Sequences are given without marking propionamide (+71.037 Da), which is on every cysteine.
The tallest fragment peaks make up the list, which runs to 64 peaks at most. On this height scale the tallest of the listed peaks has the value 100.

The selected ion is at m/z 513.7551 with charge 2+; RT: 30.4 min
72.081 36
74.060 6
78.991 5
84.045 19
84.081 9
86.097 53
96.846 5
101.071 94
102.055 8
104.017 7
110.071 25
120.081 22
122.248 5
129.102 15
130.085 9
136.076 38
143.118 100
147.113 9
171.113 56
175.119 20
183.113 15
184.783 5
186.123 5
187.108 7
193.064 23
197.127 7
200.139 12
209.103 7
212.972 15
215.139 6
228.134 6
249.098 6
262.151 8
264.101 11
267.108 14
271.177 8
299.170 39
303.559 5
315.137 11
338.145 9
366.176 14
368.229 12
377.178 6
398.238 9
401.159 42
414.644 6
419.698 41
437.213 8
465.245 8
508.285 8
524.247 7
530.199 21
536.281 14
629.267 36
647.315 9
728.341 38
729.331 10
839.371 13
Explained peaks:
193.064,y1
264.101,y2
401.159,y3
530.199,y4
629.267,y5
315.137,y5++
728.341,y6
171.113,b2
299.170,b3
398.238,b4
839.371,y7-NH3
419.698,y7-H2O++
143.118,a2
271.177,a3
200.139,QV-CO internal
209.103,HA internal
228.134,QV internal
249.098,EH-H2O internal
267.108,EH internal
338.145,EHA internal
366.176,VEH internal
437.213,VEHA internal
465.245,VVEH internal
72.081,imm. V
84.045,imm. E-H2O
86.097,imm. L/I
101.071,imm. Q
102.055,imm. E
110.071,imm. H
Candidate sequences:
#1 GLQVVEHAC [99%]
Modified residues: only the fixed ones; Error: -0.7 ppm; Neutral mass: 1025.496 Da; Cleavage: one end was not made by the enzyme

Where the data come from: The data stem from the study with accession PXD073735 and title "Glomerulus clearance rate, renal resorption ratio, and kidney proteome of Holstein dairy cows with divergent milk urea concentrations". Origin (species): Bos taurus. Sample details: strain: German Holstein; material: kidney cortex and medulla; medium: total mixed ration, 15% crude protein. Enzyme used for proteolysis: trypsin. MS/MS acquired on Q Exactive HF.